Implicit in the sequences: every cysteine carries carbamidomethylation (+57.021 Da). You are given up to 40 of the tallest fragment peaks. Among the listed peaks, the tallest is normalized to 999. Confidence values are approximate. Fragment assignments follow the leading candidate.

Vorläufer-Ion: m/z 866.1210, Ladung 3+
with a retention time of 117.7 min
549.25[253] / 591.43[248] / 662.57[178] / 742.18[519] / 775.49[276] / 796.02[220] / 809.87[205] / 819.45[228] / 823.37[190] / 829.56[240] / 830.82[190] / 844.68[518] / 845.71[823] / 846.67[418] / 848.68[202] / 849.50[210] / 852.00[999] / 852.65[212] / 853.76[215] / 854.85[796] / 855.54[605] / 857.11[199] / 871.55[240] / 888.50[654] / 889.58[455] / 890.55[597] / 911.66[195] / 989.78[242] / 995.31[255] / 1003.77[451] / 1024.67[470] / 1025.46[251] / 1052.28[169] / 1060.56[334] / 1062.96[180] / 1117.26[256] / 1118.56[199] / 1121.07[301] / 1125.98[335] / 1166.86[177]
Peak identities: 591.43 = y5; 819.45 = y7 +ID; 890.55 = y8 +A; 742.18 = y14^2; 854.85 = y16^2 +PE; 911.66 = y17^2 +I; 1024.67 = y19^2 +II; 549.25 = b4; 775.49 = b6 +II; 888.50 = b7 +I; 1003.77 = b18^2; 1125.98 = b20^2 +LM; 871.55 = b7-NH3
Interpretation: [+43.0058]-RYADIIIPEGGQNHVAIDLMVTK
ID confidence: more likely than not

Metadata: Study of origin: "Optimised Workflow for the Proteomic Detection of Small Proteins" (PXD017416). The sample originates from Bacillus subtilis subsp. subtilis str. 168. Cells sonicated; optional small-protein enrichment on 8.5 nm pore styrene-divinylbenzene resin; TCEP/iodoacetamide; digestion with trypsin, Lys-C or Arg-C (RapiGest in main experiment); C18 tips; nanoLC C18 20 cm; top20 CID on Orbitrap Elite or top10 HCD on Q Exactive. Sample details: strain: 168 trp+; material: cells; extract: Lys-C digest; method: LTQ Orbitrap Elite, CID. Proteins were digested with trypsin. Fragmentation mode: CID. Fragment m/z values are accurate only to about 0.5.